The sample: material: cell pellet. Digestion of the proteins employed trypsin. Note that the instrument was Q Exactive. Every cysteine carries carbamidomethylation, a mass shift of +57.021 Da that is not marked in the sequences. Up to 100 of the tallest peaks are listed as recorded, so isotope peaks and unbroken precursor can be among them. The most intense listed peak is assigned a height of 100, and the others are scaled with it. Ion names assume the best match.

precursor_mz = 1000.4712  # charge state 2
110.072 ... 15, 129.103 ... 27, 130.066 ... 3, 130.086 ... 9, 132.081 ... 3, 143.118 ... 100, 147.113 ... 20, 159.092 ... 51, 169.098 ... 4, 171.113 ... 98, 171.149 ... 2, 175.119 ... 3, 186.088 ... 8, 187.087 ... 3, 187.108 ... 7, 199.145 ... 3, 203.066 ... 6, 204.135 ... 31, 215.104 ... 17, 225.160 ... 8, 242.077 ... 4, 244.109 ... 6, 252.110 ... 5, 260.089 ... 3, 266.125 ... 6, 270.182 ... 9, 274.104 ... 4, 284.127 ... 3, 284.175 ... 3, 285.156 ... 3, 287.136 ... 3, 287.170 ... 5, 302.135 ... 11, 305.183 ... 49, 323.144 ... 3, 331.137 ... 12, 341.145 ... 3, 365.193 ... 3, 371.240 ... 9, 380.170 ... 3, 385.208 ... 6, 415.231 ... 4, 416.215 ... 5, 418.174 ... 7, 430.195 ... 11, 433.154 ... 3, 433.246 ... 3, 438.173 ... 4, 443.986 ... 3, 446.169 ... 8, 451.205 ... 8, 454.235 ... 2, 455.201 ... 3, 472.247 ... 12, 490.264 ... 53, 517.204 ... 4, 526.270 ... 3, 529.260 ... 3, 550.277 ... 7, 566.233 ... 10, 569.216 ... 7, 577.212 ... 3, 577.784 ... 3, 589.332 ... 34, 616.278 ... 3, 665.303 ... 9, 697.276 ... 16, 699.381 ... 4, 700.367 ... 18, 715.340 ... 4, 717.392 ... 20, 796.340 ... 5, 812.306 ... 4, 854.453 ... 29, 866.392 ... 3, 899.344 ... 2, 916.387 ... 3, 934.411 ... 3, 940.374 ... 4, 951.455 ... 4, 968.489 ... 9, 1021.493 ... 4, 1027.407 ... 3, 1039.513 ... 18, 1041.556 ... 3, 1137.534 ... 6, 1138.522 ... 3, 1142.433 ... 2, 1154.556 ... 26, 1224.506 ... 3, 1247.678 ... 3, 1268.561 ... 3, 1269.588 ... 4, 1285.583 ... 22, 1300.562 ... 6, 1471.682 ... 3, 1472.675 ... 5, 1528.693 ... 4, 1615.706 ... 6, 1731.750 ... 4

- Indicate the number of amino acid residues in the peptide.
  Residues: 19.

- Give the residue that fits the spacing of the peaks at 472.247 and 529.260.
  Subtraction gives 57.013, which matches the residue mass of glycine (G) (57.021).

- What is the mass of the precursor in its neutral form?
  1998.928 Da, where the mass equals 2 times (m/z − 1.00728).

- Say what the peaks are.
  147.113 y1 +K
204.135 y2 +G
305.183 y3 +T
433.246 y4 +Q
490.264 y5 +G
589.332 y6 +V
717.392 y7 +Q
854.453 y8 +H
968.489 y9 +N
1039.513 y10 +A
1154.556 y11 +D
577.784 y11++
1285.583 y12 +M
1471.682 y13 +W
1528.693 y14 +G
1615.706 y15 +S
171.113 b2 +AV
270.182 b3 +V
385.208 b4 +D
472.247 b5 +S
529.260 b6 +G
715.340 b7 +W
129.103 y1-H2O
130.086 y1-NH3
187.108 y2-NH3
287.170 y3-H2O
415.231 y4-H2O
416.215 y4-NH3
699.381 y7-H2O
700.367 y7-NH3
951.455 y9-NH3
1137.534 y11-NH3
1268.561 y12-NH3
454.235 b5-H2O
143.118 a2
171.149 int. VV-CO
186.088 int. AN
199.145 int. VV
203.066 int. DS
215.104 int. VD
242.077 int. DSG-H2O
244.109 int. GW
252.110 int. NH
260.089 int. DSG
266.125 int. HQ
284.127 int. VDS-H2O
285.156 int. QVG
287.136 int. GQT
302.135 int. VDS
323.144 int. ANH
365.193 int. HQV
380.170 int. NHQ
433.154 int. WMD
438.173 int. DANH
446.169 int. DSGW
451.205 int. ANHQ
110.072 immonium H
159.092 immonium W
1472.675 y13 13C

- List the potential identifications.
  AVVDSGWMDANHQVGQTGK
How sure: 99%